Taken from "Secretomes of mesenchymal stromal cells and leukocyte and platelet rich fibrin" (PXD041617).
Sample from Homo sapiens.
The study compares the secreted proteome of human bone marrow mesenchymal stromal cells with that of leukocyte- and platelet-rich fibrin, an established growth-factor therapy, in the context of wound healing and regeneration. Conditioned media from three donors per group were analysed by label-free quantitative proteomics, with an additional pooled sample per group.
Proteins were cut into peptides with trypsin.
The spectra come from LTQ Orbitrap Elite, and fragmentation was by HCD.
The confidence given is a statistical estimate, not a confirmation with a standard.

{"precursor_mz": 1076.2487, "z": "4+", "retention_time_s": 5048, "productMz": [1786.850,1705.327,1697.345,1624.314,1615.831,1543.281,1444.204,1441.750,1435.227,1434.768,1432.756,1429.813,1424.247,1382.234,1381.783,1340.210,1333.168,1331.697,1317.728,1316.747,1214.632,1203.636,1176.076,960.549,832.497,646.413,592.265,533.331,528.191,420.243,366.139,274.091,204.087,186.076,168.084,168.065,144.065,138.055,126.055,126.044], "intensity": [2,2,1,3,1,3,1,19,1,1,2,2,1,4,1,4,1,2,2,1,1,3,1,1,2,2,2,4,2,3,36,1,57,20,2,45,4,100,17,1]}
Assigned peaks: HexNAc fragment (138.06); HexNAc (204.09); HexNAc-2H2O (168.07); HexHexNAc (366.14); HexNAc-H2O (186.08); Y1++ (1441.75); HexNAc fragment (144.07); Y0++ (1340.21); y5+ (533.33); y10+ (1203.64); Y3++ (1624.31); y4+ (420.24); Y2++ (1543.28); y7+ (832.50); Y4++ (1705.33); Hex2HexNAc (528.19); b5+ (592.27); y6+ (646.41); y12+ (1429.81); y8+ (960.55); y11+ (1316.75)
Top candidate: MVSHHN(+1622.58)LTTGATLINEQWLLTTAK
How sure: 0.90
Formula: C180H293N37O81S; Theoretical neutral mass: 4300.9666 Da; Intensity explained: 87%; Neutral mass: 4300.966 Da